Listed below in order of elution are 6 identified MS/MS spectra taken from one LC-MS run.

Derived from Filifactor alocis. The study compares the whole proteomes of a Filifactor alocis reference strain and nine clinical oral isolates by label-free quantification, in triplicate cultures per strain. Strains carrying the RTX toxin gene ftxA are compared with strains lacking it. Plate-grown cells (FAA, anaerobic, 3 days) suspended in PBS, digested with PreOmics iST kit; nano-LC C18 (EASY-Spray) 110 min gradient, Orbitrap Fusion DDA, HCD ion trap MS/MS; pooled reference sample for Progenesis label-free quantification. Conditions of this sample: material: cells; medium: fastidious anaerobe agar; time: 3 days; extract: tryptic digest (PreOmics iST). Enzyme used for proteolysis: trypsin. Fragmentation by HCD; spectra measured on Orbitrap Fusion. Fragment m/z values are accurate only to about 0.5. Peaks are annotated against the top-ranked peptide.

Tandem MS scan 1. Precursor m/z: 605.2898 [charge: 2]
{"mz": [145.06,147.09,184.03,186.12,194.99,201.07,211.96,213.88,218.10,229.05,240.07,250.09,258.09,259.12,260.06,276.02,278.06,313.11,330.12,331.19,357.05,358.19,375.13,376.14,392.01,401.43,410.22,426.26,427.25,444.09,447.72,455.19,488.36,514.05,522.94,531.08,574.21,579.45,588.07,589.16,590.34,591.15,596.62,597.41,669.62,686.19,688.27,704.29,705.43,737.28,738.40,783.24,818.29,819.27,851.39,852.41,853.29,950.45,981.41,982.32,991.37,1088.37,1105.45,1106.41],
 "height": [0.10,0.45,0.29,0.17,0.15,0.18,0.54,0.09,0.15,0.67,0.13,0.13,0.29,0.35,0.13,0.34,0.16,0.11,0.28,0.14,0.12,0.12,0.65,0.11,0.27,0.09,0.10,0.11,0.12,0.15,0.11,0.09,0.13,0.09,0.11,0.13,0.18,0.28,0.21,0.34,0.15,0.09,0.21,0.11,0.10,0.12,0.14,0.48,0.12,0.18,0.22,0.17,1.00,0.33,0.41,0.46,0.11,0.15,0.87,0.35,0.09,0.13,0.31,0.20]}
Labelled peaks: 147.09 [y1]; 201.07 [a2]; 211.96 [b2-NH3]; 229.05 [b2]; 258.09 [y2-H2O]; 276.02 [y2]; 375.13 [y3]; 376.14 [y3 M+1]; 392.01 [b3]; 488.36 [y4]; 589.16 [y5]; 590.34 [y5 M+1]; 704.29 [y6]; 705.43 [y6 M+1]; 818.29 [y7]; 819.27 [y7 M+1]; 981.41 [y8]; 982.32 [y8 M+1]
Sequence: NNYNDTLVEK 99%
PTMs: none | Molecular formula: C51H80N14O20 | Mass error: -1.9 ppm | Observed mass: 1208.565 Da | Order taken from the database: none

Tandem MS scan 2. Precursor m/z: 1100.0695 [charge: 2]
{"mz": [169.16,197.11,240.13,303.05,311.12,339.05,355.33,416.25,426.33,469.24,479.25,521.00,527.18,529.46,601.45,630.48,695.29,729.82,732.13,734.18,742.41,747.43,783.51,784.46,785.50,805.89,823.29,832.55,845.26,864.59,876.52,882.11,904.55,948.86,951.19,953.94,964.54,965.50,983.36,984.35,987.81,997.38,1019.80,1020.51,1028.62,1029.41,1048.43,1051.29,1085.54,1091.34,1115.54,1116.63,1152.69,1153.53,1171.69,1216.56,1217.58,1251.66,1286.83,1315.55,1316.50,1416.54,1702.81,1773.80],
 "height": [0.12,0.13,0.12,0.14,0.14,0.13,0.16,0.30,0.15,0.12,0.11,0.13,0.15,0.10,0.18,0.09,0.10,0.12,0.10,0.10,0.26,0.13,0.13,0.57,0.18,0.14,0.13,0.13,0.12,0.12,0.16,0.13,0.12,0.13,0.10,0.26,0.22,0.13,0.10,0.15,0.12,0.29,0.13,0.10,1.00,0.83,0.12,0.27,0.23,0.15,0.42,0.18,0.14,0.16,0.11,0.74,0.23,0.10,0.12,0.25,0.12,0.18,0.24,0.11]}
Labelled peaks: 240.13 [b3]; 303.05 [y3]; 311.12 [a4]; 339.05 [b4]; 416.25 [y4]; 426.33 [b5]; 469.24 [a6]; 479.25 [b6-H2O]; 529.46 [y5]; 630.48 [y6]; 783.51 [b9]; 784.46 [y8]; 785.50 [y8 M+1]; 823.29 [y16 2+]; 983.36 [b11]; 1028.62 [y10]; 1091.34 [precursor-H2O 2+]; 1115.54 [y11]; 1116.63 [y11 M+1]; 1153.53 [b13-H2O]; 1171.69 [b13]; 1216.56 [y12]; 1217.58 [y12 M+1]; 1251.66 [b14-NH3]; 1315.55 [y13]; 1316.50 [y13 M+1]; 1416.54 [y14]; 1702.81 [y17]; 1773.80 [y18]
Sequence: AAPVSAGDNTVTSPM(ox)PGTILGVK 99%
PTMs: oxidation on M15 | Molecular formula: C94H159N25O33S | Mass error: -0.4 ppm | Observed mass: 2198.124 Da | Order taken from the database: A1-P3, D8-N9, P14-M15, P16-G17, G21-K23

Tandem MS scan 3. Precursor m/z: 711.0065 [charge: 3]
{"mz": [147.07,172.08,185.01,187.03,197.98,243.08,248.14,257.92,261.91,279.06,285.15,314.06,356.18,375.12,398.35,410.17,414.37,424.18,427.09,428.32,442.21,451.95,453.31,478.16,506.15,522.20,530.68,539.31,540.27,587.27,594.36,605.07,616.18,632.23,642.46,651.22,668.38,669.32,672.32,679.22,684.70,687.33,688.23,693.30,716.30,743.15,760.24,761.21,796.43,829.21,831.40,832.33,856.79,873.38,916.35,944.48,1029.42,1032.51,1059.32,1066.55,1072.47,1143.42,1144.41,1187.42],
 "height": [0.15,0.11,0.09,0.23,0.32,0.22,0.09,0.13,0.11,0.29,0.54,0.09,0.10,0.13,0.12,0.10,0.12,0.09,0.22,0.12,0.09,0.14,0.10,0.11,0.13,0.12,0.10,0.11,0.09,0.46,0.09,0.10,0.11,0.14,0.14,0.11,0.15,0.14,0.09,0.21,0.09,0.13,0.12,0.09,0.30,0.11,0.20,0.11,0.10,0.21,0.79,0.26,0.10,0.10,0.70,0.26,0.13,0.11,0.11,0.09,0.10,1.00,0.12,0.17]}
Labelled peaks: 147.07 [y1]; 187.03 [b3 2+]; 248.14 [y2]; 522.20 [y4-H2O]; 530.68 [b9 2+]; 540.27 [y4]; 594.36 [b10 2+]; 632.23 [b5]; 651.22 [y5-NH3 or b11 2+]; 668.38 [y5]; 760.24 [b6]; 761.21 [b6 M+1]; 796.43 [b13 2+]; 831.40 [y6]; 832.33 [y6 M+1]; 873.38 [b7]; 944.48 [y7]; 1072.47 [y8]; 1187.42 [b10]
Sequence: KEDQMQLGEQLYQEYTK 99%
PTMs: none | Molecular formula: C92H143N23O33S | Mass error: +1.8 ppm | Observed mass: 2129.998 Da | Order taken from the database: K1-D3, Q4-M5, G8-E9, E14-Y15

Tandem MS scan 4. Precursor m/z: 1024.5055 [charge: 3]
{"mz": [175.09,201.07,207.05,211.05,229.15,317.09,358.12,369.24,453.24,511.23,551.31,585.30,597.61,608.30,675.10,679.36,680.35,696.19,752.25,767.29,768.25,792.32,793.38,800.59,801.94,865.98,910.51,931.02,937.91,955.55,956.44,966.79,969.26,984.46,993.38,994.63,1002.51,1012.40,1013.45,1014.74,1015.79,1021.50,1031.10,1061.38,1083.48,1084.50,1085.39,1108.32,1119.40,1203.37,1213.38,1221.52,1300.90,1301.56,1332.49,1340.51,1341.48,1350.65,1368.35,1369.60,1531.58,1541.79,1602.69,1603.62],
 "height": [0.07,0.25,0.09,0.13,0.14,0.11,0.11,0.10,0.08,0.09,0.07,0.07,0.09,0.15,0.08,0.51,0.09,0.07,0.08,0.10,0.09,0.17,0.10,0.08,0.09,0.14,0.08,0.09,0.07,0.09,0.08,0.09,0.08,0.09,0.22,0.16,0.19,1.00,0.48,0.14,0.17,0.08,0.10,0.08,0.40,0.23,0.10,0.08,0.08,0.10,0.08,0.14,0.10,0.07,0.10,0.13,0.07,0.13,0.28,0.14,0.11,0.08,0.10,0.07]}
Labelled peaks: 201.07 [a2]; 211.05 [b2-H2O]; 229.15 [b2]; 317.09 [y3]; 358.12 [b3]; 453.24 [b4-H2O]; 511.23 [b9 2+]; 551.31 [y5]; 608.30 [y6]; 679.36 [y7]; 680.35 [y7 M+1]; 767.29 [b7-H2O]; 792.32 [y8]; 793.38 [y8 M+1]; 801.94 [b14 2+]; 931.02 [b16 2+]; 955.55 [y9]; 993.38 [a9]; 1012.40 [y10]; 1013.45 [y10 M+1]; 1083.48 [y11]; 1084.50 [y11 M+1]; 1108.32 [b10]; 1203.37 [b11-H2O]; 1221.52 [b11]; 1300.90 [y24 2+]; 1340.51 [y13]; 1341.48 [y13 M+1]; 1350.65 [b12-H2O]; 1531.58 [b13]; 1602.69 [b14]; 1603.62 [b14 M+1]
Sequence: EVEIAENVHSIFYAEEQAGYIAGYAAVK 99%
PTMs: none | Molecular formula: C140H207N33O45 | Mass error: +0.7 ppm | Observed mass: 3070.495 Da | Order taken from the database: E1-V2, A5-H9, F12-Y13, Y24-A25, A26-K28

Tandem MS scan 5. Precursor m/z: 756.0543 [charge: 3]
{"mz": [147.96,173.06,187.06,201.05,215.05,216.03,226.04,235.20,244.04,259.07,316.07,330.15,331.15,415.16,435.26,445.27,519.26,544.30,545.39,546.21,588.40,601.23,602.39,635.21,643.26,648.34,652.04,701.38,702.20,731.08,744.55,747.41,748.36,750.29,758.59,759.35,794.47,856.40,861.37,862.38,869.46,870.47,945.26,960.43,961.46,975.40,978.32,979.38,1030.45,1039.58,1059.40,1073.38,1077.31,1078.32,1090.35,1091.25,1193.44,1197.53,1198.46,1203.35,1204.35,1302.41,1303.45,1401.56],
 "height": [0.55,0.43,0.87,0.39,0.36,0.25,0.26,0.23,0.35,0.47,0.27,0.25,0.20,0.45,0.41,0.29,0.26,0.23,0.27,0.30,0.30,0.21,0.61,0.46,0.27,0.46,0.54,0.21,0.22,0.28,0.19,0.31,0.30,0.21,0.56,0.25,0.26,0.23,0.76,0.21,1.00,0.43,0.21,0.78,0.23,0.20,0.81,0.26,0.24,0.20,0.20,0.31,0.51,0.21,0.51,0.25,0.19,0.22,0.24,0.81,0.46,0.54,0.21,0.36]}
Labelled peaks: 173.06 [a2]; 201.05 [b2]; 316.07 [y3-NH3]; 519.26 [y5]; 545.39 [b6]; 588.40 [b12-H2O 2+]; 648.34 [y6]; 731.08 [b8]; 747.41 [y7]; 750.29 [precursor-H2O 3+]; 861.37 [y8]; 862.38 [y8 M+1]; 960.43 [y9]; 961.46 [y9 M+1]; 1030.45 [b11]; 1073.38 [y10]; 1090.35 [y21 2+]; 1193.44 [b12]
Sequence: SLSSGIEGIEGYIVNVEADVSK 99%
PTMs: none | Molecular formula: C98H160N24O37 | Mass error: +1.5 ppm | Observed mass: 2265.141 Da | Order taken from the database: S3-I6, E7-G8, I9-G11, A18-K22

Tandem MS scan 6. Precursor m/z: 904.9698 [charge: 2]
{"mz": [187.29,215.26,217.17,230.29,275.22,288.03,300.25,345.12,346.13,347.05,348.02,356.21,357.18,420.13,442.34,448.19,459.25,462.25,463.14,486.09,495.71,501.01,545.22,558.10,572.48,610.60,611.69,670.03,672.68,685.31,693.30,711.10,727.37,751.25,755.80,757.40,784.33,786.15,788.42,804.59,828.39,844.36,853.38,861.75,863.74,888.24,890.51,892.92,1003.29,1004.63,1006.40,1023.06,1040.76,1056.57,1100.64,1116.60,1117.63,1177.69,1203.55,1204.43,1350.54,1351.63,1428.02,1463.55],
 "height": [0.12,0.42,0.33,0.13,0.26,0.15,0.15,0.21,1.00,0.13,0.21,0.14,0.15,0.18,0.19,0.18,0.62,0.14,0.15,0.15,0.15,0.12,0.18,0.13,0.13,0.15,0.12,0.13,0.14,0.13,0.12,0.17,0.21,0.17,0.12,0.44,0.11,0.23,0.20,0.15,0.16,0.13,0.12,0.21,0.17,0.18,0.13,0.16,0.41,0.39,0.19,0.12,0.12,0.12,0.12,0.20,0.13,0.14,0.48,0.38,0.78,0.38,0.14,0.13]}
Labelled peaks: 275.22 [y3]; 346.13 [y4 or b3]; 459.25 [y5]; 693.30 [b6]; 757.40 [y8]; 788.42 [b7-H2O]; 1003.29 [y10]; 1116.60 [y11]; 1117.63 [y11 M+1]; 1203.55 [y12]; 1204.43 [y12 M+1]; 1350.54 [b12 or y13]; 1463.55 [b13 or y14]
Sequence: DVMIFSLDMGQLIAGAK 99%
PTMs: none | Molecular formula: C80H133N19O24S2 | Mass error: +2.1 ppm | Observed mass: 1807.925 Da | Order taken from the database: D1-F5, D8-M9, G10-L12, I13-A14, G15-K17